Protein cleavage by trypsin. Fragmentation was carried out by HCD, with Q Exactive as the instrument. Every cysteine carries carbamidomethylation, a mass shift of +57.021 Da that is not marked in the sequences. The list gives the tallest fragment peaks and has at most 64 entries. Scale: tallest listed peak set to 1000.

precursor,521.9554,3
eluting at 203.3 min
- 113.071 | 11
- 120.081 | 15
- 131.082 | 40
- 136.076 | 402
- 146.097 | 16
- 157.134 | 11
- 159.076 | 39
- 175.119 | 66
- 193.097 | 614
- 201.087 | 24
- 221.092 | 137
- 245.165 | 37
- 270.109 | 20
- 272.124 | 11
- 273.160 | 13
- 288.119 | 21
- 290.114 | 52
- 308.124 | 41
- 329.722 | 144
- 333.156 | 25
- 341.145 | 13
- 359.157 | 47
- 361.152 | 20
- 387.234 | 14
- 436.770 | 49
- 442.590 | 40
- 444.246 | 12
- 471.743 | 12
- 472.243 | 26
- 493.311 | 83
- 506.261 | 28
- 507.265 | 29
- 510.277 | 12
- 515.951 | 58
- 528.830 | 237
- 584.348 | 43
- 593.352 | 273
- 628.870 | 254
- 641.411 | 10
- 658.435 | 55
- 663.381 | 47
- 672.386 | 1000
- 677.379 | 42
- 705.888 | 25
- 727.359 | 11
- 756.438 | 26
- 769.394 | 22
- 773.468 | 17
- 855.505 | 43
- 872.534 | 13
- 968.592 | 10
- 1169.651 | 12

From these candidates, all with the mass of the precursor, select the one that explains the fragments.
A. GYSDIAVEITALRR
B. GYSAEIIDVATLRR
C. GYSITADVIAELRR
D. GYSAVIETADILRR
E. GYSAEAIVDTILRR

Answer E: GYSAEAIVDTILRR. b and y ion matches: 5 for A, 7 for B, 5 for C, 6 for D and 14 for E.

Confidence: confident
Peak assignments: 131.08 = internal-SA-CO, 136.08 = imm Y, 159.08 = internal-SA, 175.12 = y1, 193.10 = a2, 201.09 = internal-AE, 221.09 = b2, 270.11 = internal-SAE-H2O, 272.12 = internal-AEA, 288.12 = internal-SAE, 290.11 = b3-H2O, 308.12 = b3, 329.72 = y5(2+), 359.16 = internal-SAEA, 361.15 = b4-H2O, 387.23 = y6(2+), 436.77 = y7(2+), 493.31 = y8(2+), 515.95 = parent-H2O(3+), 528.83 = y9(2+), 584.35 = y10-H2O(2+), 593.35 = y10(2+), 628.87 = y11(2+), 641.41 = y5-NH3, 658.44 = y5, 663.38 = y12-H2O(2+), 672.39 = y12(2+), 756.44 = y6-NH3, 773.47 = y6, 855.51 = y7-NH3, 872.53 = y7, 968.59 = y8-NH3